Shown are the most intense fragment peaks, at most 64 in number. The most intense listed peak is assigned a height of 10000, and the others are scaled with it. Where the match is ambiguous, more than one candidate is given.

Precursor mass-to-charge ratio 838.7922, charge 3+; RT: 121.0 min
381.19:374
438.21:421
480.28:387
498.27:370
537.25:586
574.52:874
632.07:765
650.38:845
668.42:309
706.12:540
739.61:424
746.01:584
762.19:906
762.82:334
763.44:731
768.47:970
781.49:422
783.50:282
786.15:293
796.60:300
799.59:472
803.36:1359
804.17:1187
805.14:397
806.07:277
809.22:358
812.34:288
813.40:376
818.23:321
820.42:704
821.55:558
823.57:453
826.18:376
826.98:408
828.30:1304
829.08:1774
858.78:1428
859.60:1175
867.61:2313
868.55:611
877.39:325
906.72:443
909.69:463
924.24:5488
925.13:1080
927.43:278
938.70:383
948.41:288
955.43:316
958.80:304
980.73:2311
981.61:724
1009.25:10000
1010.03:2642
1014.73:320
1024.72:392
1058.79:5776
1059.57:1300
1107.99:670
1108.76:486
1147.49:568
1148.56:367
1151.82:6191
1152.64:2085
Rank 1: VLSVVGLLQDEVDPMVSVMKVEK
Chance of being right: 0.99
Modified residues: none | Molecular formula: C111H192N26O35S2 | Error: +2.5 ppm | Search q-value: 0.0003
What each peak is:
1009.25,y18++
1151.82,y21++
1058.79,y19++
924.24,y16++
867.61,y15++
980.73,y17++
803.36,y14++ or y7-NH3+
768.47,y21+++
574.52,y10++
650.38,b7-H2O+
632.07,y11++
820.42,y7+
746.01,y13++
1147.49,y10+
909.69,b9+
781.49,b8+
1024.72,b10+
480.28,b5-H2O+
498.27,b5+
1148.56,y10+ isotope
668.42,b7+

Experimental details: Species: Lathyrus oleraceus. Conditions of this sample: strain: k-3358 (low responsive); material: root; treatment: non-inoculated control; time: 4 weeks growth; medium: non-sterile soil. Cleaved with trypsin. Instrument: LTQ Orbitrap; fragmentation: CID. Fragment masses are of low resolution, good to about 0.5 m/z.